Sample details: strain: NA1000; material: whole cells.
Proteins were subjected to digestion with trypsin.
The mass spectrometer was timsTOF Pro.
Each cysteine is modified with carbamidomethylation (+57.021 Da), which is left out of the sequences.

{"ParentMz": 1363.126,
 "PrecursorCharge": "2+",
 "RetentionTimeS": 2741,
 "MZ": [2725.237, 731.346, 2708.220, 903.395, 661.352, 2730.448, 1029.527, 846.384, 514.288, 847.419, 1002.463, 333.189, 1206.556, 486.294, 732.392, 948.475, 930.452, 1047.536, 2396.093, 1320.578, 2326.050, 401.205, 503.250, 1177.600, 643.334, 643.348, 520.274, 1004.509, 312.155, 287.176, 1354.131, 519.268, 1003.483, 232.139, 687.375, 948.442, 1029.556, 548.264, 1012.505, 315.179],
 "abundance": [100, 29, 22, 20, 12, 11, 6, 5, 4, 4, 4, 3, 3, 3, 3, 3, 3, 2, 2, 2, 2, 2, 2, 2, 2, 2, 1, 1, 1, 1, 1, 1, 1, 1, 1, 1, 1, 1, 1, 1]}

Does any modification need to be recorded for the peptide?
No, nothing to report.

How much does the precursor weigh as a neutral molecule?
In daltons, 2724.237, from (m/z − 1.00728) × 2.

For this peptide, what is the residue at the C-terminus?
The residue is arginine (R).

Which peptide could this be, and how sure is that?
* DTIALFADTVEDNNGFVGDPDWTGR (0.99)

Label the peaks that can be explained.
2725.237	parent+
731.346	y6+
903.395	y8+
661.352	b6+
1029.527	b10-H2O+
514.288	b5+
847.419	b8+
1002.463	y9+
333.189	y3+
1206.556	y11+
486.294	a5+
732.392	b7+
948.475	b9+
930.452	b9-H2O+
1047.536	b10+
2396.093	y22+
401.205	b4+
643.348	b6-H2O+
312.155	b3-H2O+
1354.131	parent-H2O++
519.268	y4+
232.139	y2+
315.179	y3-H2O+

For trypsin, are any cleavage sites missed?
No site was missed.

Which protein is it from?
TonB-dependent outer membrane receptor (CCNA_01155, A0A0H3C8S1), residues 842 to 866.